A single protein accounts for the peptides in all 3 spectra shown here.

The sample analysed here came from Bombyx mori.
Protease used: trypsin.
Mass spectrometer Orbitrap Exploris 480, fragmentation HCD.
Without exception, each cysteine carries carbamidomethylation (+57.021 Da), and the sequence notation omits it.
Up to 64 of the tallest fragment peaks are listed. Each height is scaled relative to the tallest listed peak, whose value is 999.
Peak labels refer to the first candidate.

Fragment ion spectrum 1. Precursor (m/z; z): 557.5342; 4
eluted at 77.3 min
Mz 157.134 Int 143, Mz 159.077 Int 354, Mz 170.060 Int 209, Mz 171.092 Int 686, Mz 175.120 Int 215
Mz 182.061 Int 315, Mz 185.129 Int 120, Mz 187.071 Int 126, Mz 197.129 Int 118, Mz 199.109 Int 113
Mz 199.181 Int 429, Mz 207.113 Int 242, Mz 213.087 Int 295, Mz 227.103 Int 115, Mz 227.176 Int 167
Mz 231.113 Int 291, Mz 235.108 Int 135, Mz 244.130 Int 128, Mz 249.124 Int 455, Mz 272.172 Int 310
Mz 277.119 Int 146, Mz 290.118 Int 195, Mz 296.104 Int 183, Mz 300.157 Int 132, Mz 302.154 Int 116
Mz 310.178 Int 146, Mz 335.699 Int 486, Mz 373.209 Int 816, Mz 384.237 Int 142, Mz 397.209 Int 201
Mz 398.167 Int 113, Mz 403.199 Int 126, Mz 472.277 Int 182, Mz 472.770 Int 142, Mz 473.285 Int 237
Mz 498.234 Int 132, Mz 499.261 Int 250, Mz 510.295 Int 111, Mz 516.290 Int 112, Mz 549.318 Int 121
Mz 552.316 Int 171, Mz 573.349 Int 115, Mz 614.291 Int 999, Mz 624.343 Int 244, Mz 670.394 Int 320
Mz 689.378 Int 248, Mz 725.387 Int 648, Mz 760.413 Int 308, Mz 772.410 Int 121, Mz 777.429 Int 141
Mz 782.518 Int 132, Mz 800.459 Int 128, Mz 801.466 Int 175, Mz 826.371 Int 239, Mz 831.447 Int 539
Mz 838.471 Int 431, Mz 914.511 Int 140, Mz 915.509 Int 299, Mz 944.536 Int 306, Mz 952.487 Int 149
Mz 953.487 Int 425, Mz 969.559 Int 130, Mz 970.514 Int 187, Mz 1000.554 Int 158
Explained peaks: {"y1": 175.12, "int(DAL)": 300.16, "b3": 384.24, "y8^2": 472.77, "b4": 499.26, "y4": 552.32, "b5": 614.29, "y5": 689.38, "y6": 760.41, "b7": 826.37, "y7": 831.45, "y8": 944.54}
Top candidate: RVQDDPDSADALLAAHTLYR
P(correct): 0.99
Alternative assignments: -

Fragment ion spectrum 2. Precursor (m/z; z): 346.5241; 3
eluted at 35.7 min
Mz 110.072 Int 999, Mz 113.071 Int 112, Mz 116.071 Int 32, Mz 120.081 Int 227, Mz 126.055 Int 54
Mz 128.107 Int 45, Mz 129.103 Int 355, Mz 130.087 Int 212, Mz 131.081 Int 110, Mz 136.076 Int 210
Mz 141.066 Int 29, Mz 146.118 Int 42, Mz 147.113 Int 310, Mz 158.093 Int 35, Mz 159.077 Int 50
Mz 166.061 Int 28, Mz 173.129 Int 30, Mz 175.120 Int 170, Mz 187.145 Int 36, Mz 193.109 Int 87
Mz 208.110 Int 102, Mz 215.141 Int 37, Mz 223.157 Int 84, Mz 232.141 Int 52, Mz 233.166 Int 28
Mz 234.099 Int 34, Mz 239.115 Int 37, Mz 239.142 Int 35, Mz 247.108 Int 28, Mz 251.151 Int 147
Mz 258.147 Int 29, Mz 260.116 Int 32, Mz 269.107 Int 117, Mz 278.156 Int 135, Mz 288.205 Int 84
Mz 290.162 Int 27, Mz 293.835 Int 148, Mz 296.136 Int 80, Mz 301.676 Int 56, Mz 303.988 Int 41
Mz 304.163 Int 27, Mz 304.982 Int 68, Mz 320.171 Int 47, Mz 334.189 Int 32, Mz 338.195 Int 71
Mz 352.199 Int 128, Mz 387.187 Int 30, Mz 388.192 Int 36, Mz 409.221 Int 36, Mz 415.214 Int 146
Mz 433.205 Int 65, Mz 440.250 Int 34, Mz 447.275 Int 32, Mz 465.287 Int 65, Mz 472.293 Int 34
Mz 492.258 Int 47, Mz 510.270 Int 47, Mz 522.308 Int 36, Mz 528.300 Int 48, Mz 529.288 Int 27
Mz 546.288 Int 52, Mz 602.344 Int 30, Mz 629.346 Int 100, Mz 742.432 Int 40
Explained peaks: {"imm(H)": 110.07, "y1-18": 129.10, "y1-17": 130.09, "a2": 131.08, "b2-18": 141.07, "y1": 147.11, "b2": 159.08, "int(LT-28)": 187.15, "y3^2": 208.11, "int(LT)": 215.14, "int(HL-28)": 223.16, "int(TH)": 239.12, "int(HL)": 251.15, "int(HM)": 269.11, "y2": 278.16, "y7^3": 293.84, "b3": 296.14, "int(THL-18)": 334.19, "int(THL)": 352.20, "b4": 409.22, "y3": 415.21, "y7^2": 440.25, "int(HLTL)": 465.29, "b5-18": 492.26, "b5": 510.27, "y4": 528.30, "y5": 629.35, "y6": 742.43}
Top candidate: GTHLTLHMK
P(correct): 0.99
Alternative assignments: -

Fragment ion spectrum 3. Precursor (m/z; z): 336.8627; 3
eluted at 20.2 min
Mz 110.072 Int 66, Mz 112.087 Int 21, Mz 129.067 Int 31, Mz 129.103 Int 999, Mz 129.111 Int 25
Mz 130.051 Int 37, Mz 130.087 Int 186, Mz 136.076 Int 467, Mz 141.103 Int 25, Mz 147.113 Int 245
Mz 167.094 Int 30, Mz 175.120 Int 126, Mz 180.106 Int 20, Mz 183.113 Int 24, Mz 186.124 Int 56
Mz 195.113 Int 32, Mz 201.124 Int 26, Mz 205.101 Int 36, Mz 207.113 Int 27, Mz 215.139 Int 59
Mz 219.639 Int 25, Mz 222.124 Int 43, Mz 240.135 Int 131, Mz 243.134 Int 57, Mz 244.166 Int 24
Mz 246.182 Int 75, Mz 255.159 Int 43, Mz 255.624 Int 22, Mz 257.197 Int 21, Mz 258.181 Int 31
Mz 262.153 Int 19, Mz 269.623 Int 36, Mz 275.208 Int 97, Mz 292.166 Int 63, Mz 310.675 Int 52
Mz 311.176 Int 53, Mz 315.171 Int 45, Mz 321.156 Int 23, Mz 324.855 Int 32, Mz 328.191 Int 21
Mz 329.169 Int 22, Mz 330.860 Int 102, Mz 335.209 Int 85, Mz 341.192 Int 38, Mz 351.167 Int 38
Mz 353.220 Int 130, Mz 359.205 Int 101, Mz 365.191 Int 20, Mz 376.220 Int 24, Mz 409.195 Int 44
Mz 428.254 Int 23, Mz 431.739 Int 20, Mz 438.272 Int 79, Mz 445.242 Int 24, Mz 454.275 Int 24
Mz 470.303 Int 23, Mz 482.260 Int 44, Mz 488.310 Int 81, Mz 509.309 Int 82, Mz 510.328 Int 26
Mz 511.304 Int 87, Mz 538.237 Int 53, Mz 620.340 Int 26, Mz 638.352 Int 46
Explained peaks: {"y1-18": 129.10, "y1-17": 130.09, "imm(Y)": 136.08, "y1": 147.11, "y3^2": 219.64, "b2-18": 240.14, "y4^2": 255.16, "y2-18": 257.20, "y2-17": 258.18, "y2": 275.21, "y5-18^2": 310.68, "parent-18^3": 330.86, "b3-18": 353.22, "y6^2": 376.22, "b7^2": 431.74, "y3": 438.27, "b4-18": 482.26, "y4": 509.31, "y5-18": 620.34, "y5": 638.35}
Top candidate: EKLEAYKK
P(correct): 0.99
Alternative assignments: -

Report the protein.
Endoplasmin-like protein (101743498, H9U396).

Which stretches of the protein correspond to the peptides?
GTHLTLHMK (252-260), EKLEAYKK (609-616), RVQDDPDSADALLAAHTLYR (702-721).

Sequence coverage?
5% of the protein: 37 of 810 residues.